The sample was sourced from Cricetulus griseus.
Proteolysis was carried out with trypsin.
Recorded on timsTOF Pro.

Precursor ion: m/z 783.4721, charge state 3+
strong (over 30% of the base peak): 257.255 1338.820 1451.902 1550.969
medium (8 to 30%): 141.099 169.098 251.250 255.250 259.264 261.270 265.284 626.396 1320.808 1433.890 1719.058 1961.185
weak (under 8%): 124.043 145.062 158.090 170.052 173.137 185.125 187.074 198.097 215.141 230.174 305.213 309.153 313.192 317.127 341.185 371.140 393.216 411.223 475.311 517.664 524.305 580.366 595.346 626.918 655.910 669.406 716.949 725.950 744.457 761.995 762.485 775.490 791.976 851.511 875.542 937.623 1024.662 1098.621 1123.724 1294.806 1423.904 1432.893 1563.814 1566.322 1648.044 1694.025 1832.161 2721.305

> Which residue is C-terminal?
That is alanine (A).

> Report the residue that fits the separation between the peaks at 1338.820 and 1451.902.
Between the peaks lies a gap of 113.082, matching leucine or isoleucine (L/I), for which the residue mass is 113.084.

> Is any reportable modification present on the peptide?
Yes, the peptide bears a TMTpro tag on the N-terminus and a TMTpro tag on K1.

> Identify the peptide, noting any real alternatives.
[+304.2071]-K[+304.2071]ISSVQSIVPALEIANA (prob. 99%)

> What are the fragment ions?
  169.098 int. PA
  305.213 whole tag
  411.223 int. PALE
  524.305 int. PALEI
  595.346 int. PALEIA
  626.396 b6++
  937.623 b3
  1024.662 b4
  1123.724 b5
  1320.808 b7-H2O
  1338.820 b7
  1423.904 a8
  1433.890 b8-H2O
  1451.902 b8
  1550.969 b9
  1719.058 b11
  1961.185 b13

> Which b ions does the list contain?
b3, b4, b5, b6, b7, b8, b9, b11 and b13.

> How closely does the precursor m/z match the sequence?
The deviation from the calculated m/z of 783.4730 is -1.2 ppm.

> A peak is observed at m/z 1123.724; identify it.
m/z 1123.724 is b5: the first 5 residues (KISSV), charge 1+.